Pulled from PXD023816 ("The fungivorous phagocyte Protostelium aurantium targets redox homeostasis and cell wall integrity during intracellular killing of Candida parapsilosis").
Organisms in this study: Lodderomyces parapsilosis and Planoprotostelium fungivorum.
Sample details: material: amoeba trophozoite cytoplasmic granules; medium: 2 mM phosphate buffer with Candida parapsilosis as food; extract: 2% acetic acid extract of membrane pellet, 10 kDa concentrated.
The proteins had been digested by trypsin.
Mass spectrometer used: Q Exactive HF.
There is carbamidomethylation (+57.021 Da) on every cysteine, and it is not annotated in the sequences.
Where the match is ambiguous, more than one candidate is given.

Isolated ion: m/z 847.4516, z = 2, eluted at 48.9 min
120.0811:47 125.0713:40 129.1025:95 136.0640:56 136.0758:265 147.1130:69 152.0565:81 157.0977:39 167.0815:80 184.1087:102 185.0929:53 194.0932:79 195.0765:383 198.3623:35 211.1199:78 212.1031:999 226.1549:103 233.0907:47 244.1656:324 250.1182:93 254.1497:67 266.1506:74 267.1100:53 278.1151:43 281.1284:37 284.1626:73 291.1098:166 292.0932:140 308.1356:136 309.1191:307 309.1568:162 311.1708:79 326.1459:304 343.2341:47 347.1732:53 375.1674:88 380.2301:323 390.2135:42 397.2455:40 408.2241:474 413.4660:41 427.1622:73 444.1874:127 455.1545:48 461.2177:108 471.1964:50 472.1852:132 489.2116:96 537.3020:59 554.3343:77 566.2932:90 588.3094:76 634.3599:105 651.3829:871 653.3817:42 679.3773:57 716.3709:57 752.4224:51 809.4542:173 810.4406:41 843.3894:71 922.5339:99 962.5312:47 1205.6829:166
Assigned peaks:
* 147.1130 = y1
* 244.1656 = y2
* 343.2341 = y3
* 554.3343 = y5
* 651.3829 = y6
* 752.4224 = y7
* 809.4542 = y8
* 922.5339 = y9
* 1205.6829 = y12
* 212.1031 = b2
* 326.1459 = b3
* 489.2116 = b4
* 129.1025 = y1-18
* 226.1549 = y2-18
* 537.3020 = y5-17
* 634.3599 = y6-17
* 194.0932 = b2-18
* 195.0765 = b2-17
* 308.1356 = b3-18
* 309.1191 = b3-17
* 471.1964 = b4-18
* 472.1852 = b4-17
* 184.1087 = a2
* 461.2177 = a4
* 157.0977 = internal PS-28
* 167.0815 = internal PS-18
* 185.0929 = internal PS
* 250.1182 = internal NY-28
* 266.1506 = internal PSV-18
* 278.1151 = internal NY
* 284.1626 = internal PSV
* 309.1568 = internal PPN
* 311.1708 = internal PNV
* 375.1674 = internal PNY
* 397.2455 = internal PSVI
* 408.2241 = internal PPNV
* 136.0758 = Imm-Y
Match: NPNYPSVIGTPPNVPK (confidence 0.99)
Modifications: none
Elemental formula: C77H120N20O23
Calculated monoisotopic mass: 1692.8835 Da
Explained intensity: 76%
Bonds covered: 11 of 15
Protein: Temptin Cys/Cys disulfide domain-containing protein (PROFUN_01554, A0A2P6NTJ9)
Species: Planoprotostelium fungivorum
Order not shown by the fragments: N1-P2, P5-V7, P12-N13